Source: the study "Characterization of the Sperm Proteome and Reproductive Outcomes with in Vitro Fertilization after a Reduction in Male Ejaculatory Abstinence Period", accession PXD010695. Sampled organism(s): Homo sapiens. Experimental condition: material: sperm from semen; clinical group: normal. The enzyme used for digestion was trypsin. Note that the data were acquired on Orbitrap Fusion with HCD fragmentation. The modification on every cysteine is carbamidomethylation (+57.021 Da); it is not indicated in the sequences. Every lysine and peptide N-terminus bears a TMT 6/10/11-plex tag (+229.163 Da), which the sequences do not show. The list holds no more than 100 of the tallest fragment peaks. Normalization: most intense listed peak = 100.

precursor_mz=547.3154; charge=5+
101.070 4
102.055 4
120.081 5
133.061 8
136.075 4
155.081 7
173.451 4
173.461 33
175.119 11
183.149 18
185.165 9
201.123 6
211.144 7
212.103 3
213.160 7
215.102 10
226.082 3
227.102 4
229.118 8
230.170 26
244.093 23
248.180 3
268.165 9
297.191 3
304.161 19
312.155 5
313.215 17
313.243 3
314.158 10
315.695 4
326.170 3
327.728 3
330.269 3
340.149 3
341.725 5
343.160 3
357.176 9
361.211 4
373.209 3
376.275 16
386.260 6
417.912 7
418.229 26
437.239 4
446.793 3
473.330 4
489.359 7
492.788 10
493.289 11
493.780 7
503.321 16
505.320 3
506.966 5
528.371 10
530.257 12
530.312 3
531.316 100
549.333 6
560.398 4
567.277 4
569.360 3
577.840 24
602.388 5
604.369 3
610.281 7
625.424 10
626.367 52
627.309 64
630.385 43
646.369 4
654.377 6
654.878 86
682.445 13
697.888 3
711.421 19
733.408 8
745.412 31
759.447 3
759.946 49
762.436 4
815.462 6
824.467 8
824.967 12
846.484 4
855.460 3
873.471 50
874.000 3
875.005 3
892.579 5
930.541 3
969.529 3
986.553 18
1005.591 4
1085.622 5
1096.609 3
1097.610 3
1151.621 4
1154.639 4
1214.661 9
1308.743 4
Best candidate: MGLVDQLVEPLGPGLKPPEER
Confidence: 99%
Other candidates: none in contention
Molecular formula: C117[13C]8H208N28[15N]2O35S
Theoretical neutral mass: 2731.5348 Da
Intensity explained: 79%
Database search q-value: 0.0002
From protein: Trifunctional enzyme subunit alpha, mitochondrial (HADHA, P40939)
Position in protein: 215-235
Order taken from the database: P18-E19
Fragment matches: 175.119: y1; 304.161: y2; 530.257: y4; 627.309: y5; 314.158: y5++; 492.788: y6++; 549.333: y7++; 577.840: y8++; 626.367: y9++; 417.912: y9+++; 1308.743: y10; 654.878: y10++; 711.421: y11++; 759.946: y12++; 506.966: y12+++; 824.467: y13++; 874.000: y14++; 930.541: y15++; 361.211: b1; 418.229: b2; 531.316: b3; 630.385: b4; 745.412: b5; 873.471: b6; 986.553: b7; 1085.622: b8; 1214.661: b9; 610.281: y5-NH3; 646.369: y10-NH3++; 815.462: y13-H2O++; 855.460: b6-H2O; 969.529: b7-NH3; 503.321: a3; 602.388: a4; 155.081: internal GP; 183.149: internal PL-CO; 185.165: internal LV-CO; 201.123: internal VE-CO; 211.144: internal PL; 212.103: internal GPG; 213.160: internal LV; 215.102: internal VD; 227.102: internal EP; 229.118: internal VE; 244.093: internal DQ; 268.165: internal PLG; 326.170: internal VEP; 343.160: internal VDQ; 357.176: internal DQL; 528.371: internal GLK; 625.424: internal PGLK; 101.070: imm. Q; 102.055: imm. E; 230.170: whole tag; 493.289: y6++ isotope; 824.967: y13++ isotope